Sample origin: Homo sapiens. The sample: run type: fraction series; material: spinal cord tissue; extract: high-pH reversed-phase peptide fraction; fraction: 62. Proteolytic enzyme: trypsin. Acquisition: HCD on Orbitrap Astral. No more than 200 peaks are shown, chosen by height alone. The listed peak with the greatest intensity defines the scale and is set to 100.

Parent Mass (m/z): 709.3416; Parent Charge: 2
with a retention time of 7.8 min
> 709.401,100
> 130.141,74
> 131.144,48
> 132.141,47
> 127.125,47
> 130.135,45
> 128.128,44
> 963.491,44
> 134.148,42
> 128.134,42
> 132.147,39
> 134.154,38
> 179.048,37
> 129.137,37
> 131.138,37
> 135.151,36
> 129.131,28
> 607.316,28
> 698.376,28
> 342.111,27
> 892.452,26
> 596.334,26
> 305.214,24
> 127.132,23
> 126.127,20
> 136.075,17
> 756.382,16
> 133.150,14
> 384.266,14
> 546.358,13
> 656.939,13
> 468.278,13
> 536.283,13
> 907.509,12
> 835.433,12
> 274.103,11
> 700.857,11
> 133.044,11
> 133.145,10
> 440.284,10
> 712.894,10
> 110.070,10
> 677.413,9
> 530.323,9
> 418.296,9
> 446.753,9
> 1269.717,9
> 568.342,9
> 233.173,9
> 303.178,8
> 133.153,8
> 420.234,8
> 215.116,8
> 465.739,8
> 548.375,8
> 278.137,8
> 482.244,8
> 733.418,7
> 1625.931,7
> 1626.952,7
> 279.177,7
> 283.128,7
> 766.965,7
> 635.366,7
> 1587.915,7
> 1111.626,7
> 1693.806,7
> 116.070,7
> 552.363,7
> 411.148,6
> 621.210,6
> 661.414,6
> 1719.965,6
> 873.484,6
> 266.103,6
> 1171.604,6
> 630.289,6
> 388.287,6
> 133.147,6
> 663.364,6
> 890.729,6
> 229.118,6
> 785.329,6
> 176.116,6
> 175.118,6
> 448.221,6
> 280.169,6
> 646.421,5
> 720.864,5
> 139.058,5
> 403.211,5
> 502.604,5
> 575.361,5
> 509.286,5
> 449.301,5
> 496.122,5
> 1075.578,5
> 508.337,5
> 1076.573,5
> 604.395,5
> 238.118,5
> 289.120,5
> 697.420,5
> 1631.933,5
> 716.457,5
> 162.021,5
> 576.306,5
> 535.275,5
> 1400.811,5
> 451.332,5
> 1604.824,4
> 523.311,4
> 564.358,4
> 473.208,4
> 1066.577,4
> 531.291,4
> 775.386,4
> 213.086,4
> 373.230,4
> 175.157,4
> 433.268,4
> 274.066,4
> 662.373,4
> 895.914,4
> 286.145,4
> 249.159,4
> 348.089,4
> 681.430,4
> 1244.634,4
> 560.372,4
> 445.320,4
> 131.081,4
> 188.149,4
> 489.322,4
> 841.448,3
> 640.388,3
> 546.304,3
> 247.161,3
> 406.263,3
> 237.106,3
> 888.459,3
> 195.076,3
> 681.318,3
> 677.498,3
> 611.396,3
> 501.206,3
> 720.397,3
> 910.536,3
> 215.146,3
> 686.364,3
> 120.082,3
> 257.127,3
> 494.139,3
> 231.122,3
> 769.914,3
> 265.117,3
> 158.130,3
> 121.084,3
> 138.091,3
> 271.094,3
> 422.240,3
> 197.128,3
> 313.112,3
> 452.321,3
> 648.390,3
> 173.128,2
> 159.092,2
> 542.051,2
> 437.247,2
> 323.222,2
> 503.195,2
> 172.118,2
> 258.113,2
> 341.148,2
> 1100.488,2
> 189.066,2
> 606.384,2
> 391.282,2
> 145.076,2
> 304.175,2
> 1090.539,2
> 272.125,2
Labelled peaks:
mz,ion
179.048,y1 +C[Carbamidomethyl]
342.111,y2 +Y
536.283,b2 +[TMTpro]-C[Carbamidomethyl]A
607.316,b3 +A
720.397,b4 +L
835.433,b5 +D
892.452,b6 +G
963.491,b7 +A
437.247,a1
133.044,imm C(cam)
136.075,imm Y
305.214,cleaved tag
126.127,tag reporter
127.125,tag reporter
127.132,tag reporter
128.128,tag reporter
128.134,tag reporter
129.131,tag reporter
129.137,tag reporter
130.135,tag reporter
130.141,tag reporter
131.138,tag reporter
131.144,tag reporter
132.141,tag reporter
132.147,tag reporter
133.145,tag reporter
133.147,tag reporter
133.150,tag reporter
133.153,tag reporter
134.148,tag reporter
134.154,tag reporter
135.151,tag reporter
Putative IDs:
1) [TMTpro]-C[Carbamidomethyl]AALDGAIYC[Carbamidomethyl] | 99%
Modifications: a TMTpro tag on the N-terminus, carbamidomethylation on C1 and carbamidomethylation on C10
Theoretical neutral mass: 1416.6702 Da
Mass error: -1.1 ppm
Backbone bonds with an ion: 8 of 9
Organism: Homo sapiens